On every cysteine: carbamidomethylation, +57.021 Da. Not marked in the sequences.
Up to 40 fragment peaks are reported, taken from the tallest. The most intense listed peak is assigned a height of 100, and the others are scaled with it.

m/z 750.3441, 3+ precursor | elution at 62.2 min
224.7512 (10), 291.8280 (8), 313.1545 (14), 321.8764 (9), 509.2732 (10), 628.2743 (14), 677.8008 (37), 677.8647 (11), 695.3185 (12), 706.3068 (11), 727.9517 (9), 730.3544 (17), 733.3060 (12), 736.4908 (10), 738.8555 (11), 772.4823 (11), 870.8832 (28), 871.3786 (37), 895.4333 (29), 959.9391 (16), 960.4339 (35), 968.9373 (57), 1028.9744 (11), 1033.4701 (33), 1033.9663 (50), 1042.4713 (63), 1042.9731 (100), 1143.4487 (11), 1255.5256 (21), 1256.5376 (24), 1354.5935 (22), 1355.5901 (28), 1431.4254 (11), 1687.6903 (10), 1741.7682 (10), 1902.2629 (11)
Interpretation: FYTEEGNWDLVGNNTPVFF - tentative, 60%
Precursor neutral mass: 2248.010 Da
Assigned peaks: 313.15 = y2; 509.27 = y4; 895.43 = y8; 1255.53 = b10; 1256.54 = b10 isotope; 1354.59 = b11; 1355.59 = b11 isotope

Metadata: Taxon: Staphylococcus aureus. Activity-based protein profiling was used to find active retaining glycosidases in methicillin-resistant Staphylococcus aureus as possible drug targets. Live USA300 JE2 cells were labelled with a cocktail of three biotinylated glycosidase probes or with DMSO vehicle, in three biological replicates, and the probe-bound proteins were enriched on streptavidin and identified by LC-MS/MS. Candidate enzymes were then tested by CRISPRi silencing for growth, biofilm formation and virulence. Sample details: strain: USA300 JE2; material: cells; medium: tryptic soy agar with 100 mM MgCl2; time: 24 h growth; extract: streptavidin enrichment of probe-labelled proteins. The peptides result from digestion with trypsin. The instrument in this experiment was LTQ Orbitrap; ions were fragmented by CID.